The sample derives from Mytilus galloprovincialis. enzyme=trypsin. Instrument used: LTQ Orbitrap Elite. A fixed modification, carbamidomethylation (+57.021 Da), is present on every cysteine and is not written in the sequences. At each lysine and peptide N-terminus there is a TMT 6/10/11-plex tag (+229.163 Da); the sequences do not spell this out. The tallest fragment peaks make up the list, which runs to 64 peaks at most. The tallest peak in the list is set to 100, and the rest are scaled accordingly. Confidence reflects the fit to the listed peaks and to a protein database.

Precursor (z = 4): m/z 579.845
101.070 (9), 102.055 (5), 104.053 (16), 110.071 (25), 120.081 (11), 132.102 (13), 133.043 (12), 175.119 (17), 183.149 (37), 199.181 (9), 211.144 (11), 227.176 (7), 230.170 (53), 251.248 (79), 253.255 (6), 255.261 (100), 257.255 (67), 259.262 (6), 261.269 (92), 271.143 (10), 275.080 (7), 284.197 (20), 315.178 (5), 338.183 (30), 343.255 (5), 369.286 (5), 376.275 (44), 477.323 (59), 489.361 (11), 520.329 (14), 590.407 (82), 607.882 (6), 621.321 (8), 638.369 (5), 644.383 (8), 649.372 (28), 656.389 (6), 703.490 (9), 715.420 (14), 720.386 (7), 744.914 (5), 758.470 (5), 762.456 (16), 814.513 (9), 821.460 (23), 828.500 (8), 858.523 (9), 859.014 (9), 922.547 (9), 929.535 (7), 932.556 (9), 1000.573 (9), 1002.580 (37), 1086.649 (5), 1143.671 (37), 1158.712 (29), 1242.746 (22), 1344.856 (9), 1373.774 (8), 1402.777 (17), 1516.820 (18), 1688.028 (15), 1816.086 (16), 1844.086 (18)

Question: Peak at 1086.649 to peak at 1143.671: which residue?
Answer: The gap amounts to 57.022; the matching residue is glycine (G) at residue mass 57.021.

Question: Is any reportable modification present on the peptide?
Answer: No reportable modification.

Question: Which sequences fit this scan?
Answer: QKELEGVCNPIITK
Est. probability: 99%

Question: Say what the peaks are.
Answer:
ion	m/z
y1	376.275
y2	477.323
y3	590.407
y4	703.490
b5	1086.649
b6	1143.671
b7	1242.746
b8	1402.777
b9	1516.820
immonium Q	101.070
immonium E	102.055
immonium C(cam)	133.043
whole tag	230.170